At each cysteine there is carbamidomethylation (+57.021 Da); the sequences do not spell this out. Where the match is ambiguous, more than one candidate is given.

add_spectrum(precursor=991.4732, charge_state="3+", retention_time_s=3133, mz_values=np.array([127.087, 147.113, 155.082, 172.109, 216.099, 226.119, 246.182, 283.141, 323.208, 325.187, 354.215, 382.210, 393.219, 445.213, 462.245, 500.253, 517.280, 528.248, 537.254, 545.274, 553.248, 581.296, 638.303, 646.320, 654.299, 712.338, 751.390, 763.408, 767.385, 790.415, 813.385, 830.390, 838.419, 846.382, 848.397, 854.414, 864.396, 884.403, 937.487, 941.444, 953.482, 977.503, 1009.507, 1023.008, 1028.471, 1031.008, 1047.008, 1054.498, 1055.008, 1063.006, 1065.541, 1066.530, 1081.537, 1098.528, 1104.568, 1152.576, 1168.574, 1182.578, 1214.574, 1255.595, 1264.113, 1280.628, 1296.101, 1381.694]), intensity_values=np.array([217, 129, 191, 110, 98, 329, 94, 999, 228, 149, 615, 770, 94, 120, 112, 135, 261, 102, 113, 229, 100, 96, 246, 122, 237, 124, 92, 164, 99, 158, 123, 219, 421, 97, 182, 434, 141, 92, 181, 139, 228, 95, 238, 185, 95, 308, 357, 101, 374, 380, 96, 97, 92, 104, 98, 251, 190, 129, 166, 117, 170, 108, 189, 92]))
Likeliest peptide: GPQVYTMAPPKEEM(+15.99)TQSQVSITCM(+15.99)VK - low, 60% / GPQVYTM(+15.99)APPKEEM(+15.99)TQSQVSITCMVK - very low, 30%
Positional isomers that this scan does not fully resolve.
Precursor neutral mass: 2971.398 Da
Explained peaks for the first candidate:
127.087: a2+
147.113: y1+
155.082: b2+
216.099: int QS
226.119: int PQ
246.182: y2+
283.141: b3+
323.208: int PPK
325.187: int PQV
354.215: a4+
382.210: b4+
393.219: y3+
517.280: a5+
528.248: b5-NH3+
545.274: b5+
553.248: y4+
581.296: int PPKEE
646.320: b6+
654.299: y5+
767.385: y6+
790.415: y7-CH4SO+
830.390: b8-H2O+
848.397: b8+
854.414: y7+
953.482: y8+
1031.008: y18-CH4SO++
1054.498: y18-NH3++
1063.006: y18++
1066.530: y19-CH4SO++
1081.537: y9+
1098.528: y19++
1104.568: y10-CH4SO+
1168.574: y10+
1214.574: y21++
1296.101: y22++

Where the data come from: The biological source of the sample is Homo sapiens. Digest: trypsin. The instrument in this experiment was Q Exactive; ions were fragmented by HCD.